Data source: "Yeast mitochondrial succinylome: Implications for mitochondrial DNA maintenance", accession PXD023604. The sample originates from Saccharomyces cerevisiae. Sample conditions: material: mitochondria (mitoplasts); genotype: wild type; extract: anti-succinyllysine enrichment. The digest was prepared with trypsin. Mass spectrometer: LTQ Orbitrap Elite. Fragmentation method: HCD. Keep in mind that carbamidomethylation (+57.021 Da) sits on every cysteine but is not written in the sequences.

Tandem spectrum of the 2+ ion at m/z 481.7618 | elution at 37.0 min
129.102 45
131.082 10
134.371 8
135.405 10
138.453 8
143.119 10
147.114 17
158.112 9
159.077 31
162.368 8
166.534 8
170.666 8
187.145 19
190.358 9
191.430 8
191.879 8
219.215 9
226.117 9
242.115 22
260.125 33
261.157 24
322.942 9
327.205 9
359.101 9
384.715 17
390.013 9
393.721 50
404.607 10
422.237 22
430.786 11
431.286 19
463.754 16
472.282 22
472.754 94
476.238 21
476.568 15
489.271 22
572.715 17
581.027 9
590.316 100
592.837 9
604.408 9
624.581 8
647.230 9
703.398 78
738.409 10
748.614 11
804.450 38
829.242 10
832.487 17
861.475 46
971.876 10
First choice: TGTLTK(succ)NK (confidence 99%)
Modified residues: succinylation on K6; Elemental formula: C40H71N11O16; Explained intensity: 60%; Bond coverage: 7 of 7; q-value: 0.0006
Identified fragments: [(129.102, "y1-H2O"), (131.082, "a2"), (147.114, "y1"), (159.077, "b2"), (242.115, "b3-H2O"), (260.125, "b3"), (261.157, "y2"), (393.721, "y6-H2O^2+"), (422.237, "y7-H2O^2+"), (472.754, "parent-H2O^2+"), (489.271, "y3"), (590.316, "y4"), (703.398, "y5"), (804.450, "y6"), (861.475, "y7")]